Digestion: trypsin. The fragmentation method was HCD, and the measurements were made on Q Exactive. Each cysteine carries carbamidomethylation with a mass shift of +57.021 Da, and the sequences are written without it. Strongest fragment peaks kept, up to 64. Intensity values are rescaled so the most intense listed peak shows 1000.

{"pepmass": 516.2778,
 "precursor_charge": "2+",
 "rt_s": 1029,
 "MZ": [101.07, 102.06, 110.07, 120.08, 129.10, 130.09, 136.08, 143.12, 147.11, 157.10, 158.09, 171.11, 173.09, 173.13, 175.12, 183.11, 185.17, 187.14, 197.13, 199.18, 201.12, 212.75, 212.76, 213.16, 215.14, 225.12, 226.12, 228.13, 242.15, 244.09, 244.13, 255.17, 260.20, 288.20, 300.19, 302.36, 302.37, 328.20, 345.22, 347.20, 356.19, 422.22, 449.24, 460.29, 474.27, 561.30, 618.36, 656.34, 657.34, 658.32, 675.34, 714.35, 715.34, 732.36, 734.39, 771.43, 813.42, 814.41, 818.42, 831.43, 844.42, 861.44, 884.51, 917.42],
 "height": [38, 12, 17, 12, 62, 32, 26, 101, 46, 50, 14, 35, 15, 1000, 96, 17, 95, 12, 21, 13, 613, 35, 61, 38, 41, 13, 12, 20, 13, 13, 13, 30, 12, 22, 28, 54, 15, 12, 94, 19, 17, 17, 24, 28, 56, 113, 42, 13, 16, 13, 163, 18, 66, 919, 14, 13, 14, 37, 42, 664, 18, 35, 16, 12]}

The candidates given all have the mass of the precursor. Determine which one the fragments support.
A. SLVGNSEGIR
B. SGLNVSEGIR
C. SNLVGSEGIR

Option A: SLVGNSEGIR.

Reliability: 0.99
Peak assignments: 175.12 y1 | 288.20 y2 | 345.22 y3 | 474.27 y4 | 561.30 y5 | 675.34 y6 | 732.36 y7 | 831.43 y8 | 201.12 b2 | 300.19 b3 | 158.09 y1-17 | 328.20 y3-17 | 658.32 y6-17 | 714.35 y7-18 | 715.34 y7-17 | 813.42 y8-18 | 814.41 y8-17 | 183.11 b2-18 | 173.13 a2 | 129.10 internal VG-28 | 143.12 internal GI-28 | 157.10 internal VG | 171.11 internal GI | 185.17 internal LV-28 | 213.16 internal LV | 102.06 imm. E